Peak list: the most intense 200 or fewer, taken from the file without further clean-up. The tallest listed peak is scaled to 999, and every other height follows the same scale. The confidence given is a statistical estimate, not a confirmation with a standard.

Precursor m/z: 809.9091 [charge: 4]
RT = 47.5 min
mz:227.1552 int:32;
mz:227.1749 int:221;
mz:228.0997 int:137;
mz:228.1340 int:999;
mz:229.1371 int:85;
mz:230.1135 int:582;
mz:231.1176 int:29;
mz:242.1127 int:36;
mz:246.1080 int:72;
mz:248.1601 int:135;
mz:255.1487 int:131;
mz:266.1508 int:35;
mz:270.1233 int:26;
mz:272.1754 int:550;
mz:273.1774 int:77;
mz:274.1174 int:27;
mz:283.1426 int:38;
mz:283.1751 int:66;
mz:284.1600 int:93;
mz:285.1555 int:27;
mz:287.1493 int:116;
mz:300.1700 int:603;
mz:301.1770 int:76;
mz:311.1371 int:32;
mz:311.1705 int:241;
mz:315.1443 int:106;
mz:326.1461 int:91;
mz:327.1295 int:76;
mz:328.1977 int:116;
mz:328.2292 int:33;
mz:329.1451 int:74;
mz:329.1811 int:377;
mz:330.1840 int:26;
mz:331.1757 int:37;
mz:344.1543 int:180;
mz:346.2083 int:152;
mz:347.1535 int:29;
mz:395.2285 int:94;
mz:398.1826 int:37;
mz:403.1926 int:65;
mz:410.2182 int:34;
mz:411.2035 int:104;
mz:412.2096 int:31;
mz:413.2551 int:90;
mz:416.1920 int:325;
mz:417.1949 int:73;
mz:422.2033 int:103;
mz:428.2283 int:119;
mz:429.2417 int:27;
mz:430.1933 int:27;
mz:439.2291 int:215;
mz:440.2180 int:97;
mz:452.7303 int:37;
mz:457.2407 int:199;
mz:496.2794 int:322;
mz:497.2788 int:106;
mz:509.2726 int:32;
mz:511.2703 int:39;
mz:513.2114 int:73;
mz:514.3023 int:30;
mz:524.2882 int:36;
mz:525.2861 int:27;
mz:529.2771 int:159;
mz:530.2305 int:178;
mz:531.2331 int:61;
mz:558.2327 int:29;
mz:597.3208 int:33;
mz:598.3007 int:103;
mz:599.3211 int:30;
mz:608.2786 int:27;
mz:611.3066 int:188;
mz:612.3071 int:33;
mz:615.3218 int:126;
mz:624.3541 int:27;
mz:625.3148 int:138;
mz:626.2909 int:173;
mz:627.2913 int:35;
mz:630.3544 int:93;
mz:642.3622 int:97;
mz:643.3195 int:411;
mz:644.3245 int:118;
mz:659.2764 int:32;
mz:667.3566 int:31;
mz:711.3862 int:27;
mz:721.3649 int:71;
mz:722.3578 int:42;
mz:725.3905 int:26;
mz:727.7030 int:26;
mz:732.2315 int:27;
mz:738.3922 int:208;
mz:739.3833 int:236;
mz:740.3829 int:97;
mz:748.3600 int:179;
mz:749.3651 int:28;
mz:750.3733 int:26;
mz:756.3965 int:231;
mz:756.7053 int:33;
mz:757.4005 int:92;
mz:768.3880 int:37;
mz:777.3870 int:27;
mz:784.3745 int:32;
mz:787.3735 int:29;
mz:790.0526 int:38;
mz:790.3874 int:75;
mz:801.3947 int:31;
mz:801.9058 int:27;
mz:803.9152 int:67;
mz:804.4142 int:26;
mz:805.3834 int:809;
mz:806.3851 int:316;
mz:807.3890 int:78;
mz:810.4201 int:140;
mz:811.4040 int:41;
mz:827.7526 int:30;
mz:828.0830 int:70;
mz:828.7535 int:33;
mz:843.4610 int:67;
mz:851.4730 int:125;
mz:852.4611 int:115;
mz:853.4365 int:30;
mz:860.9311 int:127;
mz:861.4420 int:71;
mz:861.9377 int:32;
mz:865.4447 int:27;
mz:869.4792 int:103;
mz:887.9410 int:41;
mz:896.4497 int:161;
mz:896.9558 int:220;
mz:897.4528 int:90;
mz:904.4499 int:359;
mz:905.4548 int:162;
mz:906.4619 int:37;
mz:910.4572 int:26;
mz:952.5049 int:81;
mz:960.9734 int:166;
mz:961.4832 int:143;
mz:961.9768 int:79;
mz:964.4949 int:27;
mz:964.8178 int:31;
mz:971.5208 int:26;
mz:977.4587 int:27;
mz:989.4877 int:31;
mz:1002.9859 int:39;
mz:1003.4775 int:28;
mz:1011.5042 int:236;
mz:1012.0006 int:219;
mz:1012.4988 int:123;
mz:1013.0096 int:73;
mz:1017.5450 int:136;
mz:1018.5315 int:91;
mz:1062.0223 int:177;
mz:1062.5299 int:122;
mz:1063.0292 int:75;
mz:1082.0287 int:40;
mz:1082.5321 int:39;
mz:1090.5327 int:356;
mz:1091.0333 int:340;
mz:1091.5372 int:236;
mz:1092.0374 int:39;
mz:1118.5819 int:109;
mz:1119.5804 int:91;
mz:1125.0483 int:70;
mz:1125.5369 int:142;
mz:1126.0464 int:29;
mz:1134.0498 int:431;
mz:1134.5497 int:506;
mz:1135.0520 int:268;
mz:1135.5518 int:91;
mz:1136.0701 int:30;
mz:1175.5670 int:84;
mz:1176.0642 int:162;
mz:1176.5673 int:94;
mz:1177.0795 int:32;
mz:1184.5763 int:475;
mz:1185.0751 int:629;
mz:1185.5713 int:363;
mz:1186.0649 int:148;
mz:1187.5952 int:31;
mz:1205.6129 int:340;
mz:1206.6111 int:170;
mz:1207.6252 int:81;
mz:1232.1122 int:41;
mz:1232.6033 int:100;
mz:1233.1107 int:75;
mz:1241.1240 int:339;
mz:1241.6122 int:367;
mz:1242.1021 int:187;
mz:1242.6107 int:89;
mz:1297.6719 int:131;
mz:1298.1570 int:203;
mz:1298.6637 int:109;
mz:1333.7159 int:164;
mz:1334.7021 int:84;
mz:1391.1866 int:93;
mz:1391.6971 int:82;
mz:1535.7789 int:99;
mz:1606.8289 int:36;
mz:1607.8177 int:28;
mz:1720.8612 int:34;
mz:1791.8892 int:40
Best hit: INTQWLLTSGTTEANAW(ox)KSTLVGHDTFTK
Assignment confidence: probable
Mods: oxidation on W17 | Monoisotopic mass: 3235.6150 Da | Mass error: -2.4 ppm | Share of listed intensity explained: 81% | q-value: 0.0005 | From protein: Streptavidin (P22629) | Species: Streptomyces avidinii | Precursor neutral mass: 3235.607 Da
Annotation: int LL (227.1749), int TSG-H2O (228.0997), b2 (228.1340), b2 iso1 (229.1371), int TQ (230.1135), int TQ iso1 (231.1176), int TSG (246.1080), y2 (248.1601), int WL-CO (272.1754), int WL-CO iso1 (273.1774), int AW(ox) (274.1174), int QW-CO (287.1493), int WL (300.1700), b3-H2O (311.1705), int QW (315.1443), int NTQ-H2O (326.1461), b3 (329.1811), b3 iso1 (330.1840), int W(ox)K (331.1757), int NTQ (344.1543), int TSGT (347.1535), y3 (395.2285), int TQW-H2O (398.1826), y7++ (403.1926), int WLL (413.2551), int TQW (416.1920), int TQW iso1 (417.1949), int QWL (428.2283), a4 (429.2417), b4-H2O (439.2291), b4-NH3 (440.2180), y8++ (452.7303), b4 (457.2407), y4 (496.2794), y4 iso1 (497.2788), y9++ (509.2726), int WLLT (514.3023), int TQWL (529.2771), y5 (611.3066), y5 iso1 (612.3071), a5 (615.3218), b5-H2O (625.3148), b5-NH3 (626.2909), b5-NH3 iso1 (627.2913), b5 (643.3195), b5 iso1 (644.3245), y12++ (667.3566), b6-H2O (738.3922), b6-NH3 (739.3833), b6-NH3 iso1 (740.3829), y6 (748.3600), y6 iso1 (749.3651), y6 iso2 (750.3733), b6 (756.3965), b6 iso1 (757.4005), y13++ (768.3880), y7-H2O (787.3735), y22+++ (790.0526), y22+++ iso1 (790.3874), y14++ (803.9152), y14++ iso1 (804.4142), y7 (805.3834), y7 iso1 (806.3851), y7 iso2 (807.3890), y23+++ (827.7526), y23+++ iso1 (828.0830), b7-H2O (851.4730), b7-NH3 (852.4611), y15++ (860.9311), y24+++ (865.4447), b7 (869.4792), y16-NH3++ (887.9410), y16++ (896.4497), y16++ iso1 (896.9558), y16++ iso2 (897.4528), y8 (904.4499), y8 iso1 (905.4548), y8 iso2 (906.4619), y17++ (960.9734), y17++ iso1 (961.4832), y17++ iso2 (961.9768), y18-NH3++ (1002.9859), y18++ (1011.5042), y18++ iso1 (1012.0006), y18++ iso2 (1012.4988), y9 (1017.5450), y19++ (1062.0223), y19++ iso1 (1062.5299), y19++ iso2 (1063.0292), y20-NH3++ (1082.0287), y20-NH3++ iso1 (1082.5321), y20++ (1090.5327), y20++ iso1 (1091.0333), y20++ iso2 (1091.5372), y20++ iso3 (1092.0374), y10 (1118.5819), y10 iso1 (1119.5804), y21-H2O++ (1125.0483), y21-NH3++ (1125.5369), y21-NH3++ iso1 (1126.0464), y21++ (1134.0498), y21++ iso1 (1134.5497), y21++ iso2 (1135.0520), y21++ iso3 (1135.5518), y22-H2O++ (1175.5670), y22-NH3++ (1176.0642), y22-NH3++ iso1 (1176.5673), y22++ (1184.5763), y22++ iso1 (1185.0751), y22++ iso2 (1185.5713), y22++ iso3 (1186.0649), y11-H2O (1187.5952), y11 (1205.6129), y11 iso1 (1206.6111), y23-H2O++ (1232.1122), y23-NH3++ (1232.6033), y23-NH3++ iso1 (1233.1107), y23++ (1241.1240), y24++ (1297.6719), y12 (1333.7159), y13 (1535.7789), y14 (1606.8289), y15 (1720.8612), y16 (1791.8892)

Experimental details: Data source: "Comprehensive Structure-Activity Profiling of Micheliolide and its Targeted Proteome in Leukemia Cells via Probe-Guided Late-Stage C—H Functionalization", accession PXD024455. In terms of species, the sample is from Homo sapiens. Recorded for this sample: strain: M9-ENL1; material: cell lysate; extract: neutravidin pull-down with biotinylated micheliolide probe. Digested with trypsin. Instrument: Q Exactive Plus; fragmentation: HCD.